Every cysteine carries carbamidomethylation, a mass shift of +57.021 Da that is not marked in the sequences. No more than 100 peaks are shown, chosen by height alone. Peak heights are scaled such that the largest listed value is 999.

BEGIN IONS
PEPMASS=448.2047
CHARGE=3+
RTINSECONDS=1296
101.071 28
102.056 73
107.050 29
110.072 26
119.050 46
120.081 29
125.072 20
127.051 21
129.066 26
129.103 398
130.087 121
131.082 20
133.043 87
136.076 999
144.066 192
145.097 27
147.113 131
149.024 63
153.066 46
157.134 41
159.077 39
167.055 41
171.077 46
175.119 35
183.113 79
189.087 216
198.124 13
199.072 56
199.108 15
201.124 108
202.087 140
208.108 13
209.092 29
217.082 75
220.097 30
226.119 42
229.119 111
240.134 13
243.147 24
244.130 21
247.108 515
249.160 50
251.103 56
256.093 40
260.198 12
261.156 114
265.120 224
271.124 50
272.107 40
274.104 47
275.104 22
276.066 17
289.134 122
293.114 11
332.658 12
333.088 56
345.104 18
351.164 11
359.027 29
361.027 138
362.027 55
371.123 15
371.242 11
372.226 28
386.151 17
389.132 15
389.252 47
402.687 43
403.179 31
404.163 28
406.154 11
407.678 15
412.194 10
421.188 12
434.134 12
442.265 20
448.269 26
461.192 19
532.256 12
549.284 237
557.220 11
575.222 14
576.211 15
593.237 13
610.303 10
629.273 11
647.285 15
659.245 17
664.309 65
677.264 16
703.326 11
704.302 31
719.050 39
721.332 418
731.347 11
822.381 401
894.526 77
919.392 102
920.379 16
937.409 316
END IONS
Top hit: EYLDTGDCKNK - 99%
Formula: C55H87N15O22S
Calculated mass: 1341.5871 Da
Precursor mass error: +3.9 ppm
Matched intensity: 67%
Cleavages seen: 9 of 10
Order not shown by the fragments: E1-Y2
Fragment assignments: 102.056 a1, 129.103 y1-H2O, 130.087 y1-NH3, 131.082 y2++, 133.043 Imm-C(cam), 136.076 Imm-Y, 147.113 y1, 159.077 int TG, 189.087 int DT-CO, 199.072 int DT-H2O, 201.124 int LD-CO, 217.082 int DT, 229.119 int LD, 243.147 y2-H2O, 244.130 y2-NH3, 256.093 int DTG-H2O, 261.156 y2, 265.120 a2, 274.104 int DTG, 276.066 int DC, 289.134 int CK, 293.114 b2, 332.658 y5++, 333.088 int GDC, 371.242 y3-H2O, 372.226 y3-NH3, 389.132 int DTGD, 389.252 y3, 402.687 y7-H2O++, 403.179 y7-NH3++, 404.163 int DCK, 434.134 int TGDC, 532.256 y4-NH3, 549.284 y4, 647.285 y5-NH3, 664.309 y5, 703.326 y6-H2O, 704.302 y6-NH3, 721.332 y6, 822.381 y7, 919.392 y8-H2O, 920.379 y8-NH3, 937.409 y8

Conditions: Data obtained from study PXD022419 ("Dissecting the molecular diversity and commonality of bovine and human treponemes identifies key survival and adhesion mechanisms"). The digesting enzyme was trypsin. MS instrument: Q Exactive.